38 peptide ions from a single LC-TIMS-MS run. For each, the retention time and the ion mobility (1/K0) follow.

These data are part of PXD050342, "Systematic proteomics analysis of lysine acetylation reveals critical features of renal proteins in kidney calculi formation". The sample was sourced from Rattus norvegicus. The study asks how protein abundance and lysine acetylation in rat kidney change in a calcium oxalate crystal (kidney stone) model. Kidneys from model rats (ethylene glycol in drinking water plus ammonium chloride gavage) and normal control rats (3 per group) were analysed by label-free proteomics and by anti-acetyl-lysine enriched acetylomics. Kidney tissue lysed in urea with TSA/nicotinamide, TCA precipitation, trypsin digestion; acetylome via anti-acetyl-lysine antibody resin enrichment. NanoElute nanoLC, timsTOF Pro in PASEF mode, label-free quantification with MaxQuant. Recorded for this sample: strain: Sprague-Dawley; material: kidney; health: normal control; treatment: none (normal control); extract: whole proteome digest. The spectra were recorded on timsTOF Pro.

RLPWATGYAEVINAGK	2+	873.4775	59.0	1.132
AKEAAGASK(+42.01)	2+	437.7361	6.4	0.812
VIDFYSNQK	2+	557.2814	36.7	0.932
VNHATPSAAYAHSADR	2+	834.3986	8.1	1.103
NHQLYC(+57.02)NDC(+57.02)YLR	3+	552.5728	24.1	0.833
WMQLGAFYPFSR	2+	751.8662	80.0	1.053
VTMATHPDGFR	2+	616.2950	18.8	0.954
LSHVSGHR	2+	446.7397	4.6	0.802
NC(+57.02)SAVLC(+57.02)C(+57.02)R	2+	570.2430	14.6	0.885
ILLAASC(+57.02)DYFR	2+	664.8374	59.9	1.014
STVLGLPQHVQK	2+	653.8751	28.9	1.002
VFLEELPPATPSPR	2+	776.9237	59.0	1.056
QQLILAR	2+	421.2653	27.4	0.828
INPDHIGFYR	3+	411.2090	33.6	0.798
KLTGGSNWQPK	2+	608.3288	13.0	0.977
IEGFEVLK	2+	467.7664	48.4	0.840
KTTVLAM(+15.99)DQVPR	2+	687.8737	17.9	1.038
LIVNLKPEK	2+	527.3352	29.8	0.906
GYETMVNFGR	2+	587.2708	43.8	0.917
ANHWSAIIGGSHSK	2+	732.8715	21.1	1.083
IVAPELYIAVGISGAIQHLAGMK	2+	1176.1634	87.1	1.358
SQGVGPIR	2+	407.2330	13.8	0.772
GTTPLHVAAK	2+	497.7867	11.1	0.867
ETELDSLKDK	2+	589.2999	17.4	0.937
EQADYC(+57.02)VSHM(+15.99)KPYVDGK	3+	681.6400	14.9	0.913
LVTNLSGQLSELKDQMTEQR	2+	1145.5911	64.8	1.295
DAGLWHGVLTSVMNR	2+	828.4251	73.3	1.085
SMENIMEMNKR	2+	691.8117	29.8	1.009
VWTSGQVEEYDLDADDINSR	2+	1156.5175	54.9	1.252
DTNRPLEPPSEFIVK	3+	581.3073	52.5	0.809
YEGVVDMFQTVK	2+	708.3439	63.9	1.002
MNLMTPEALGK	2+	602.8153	50.7	0.928
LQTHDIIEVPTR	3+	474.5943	36.9	0.797
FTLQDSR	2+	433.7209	19.9	0.816
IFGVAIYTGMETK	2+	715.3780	68.4	1.033
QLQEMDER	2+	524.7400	11.7	0.883
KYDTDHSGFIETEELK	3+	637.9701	31.2	0.884
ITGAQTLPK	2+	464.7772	16.0	0.833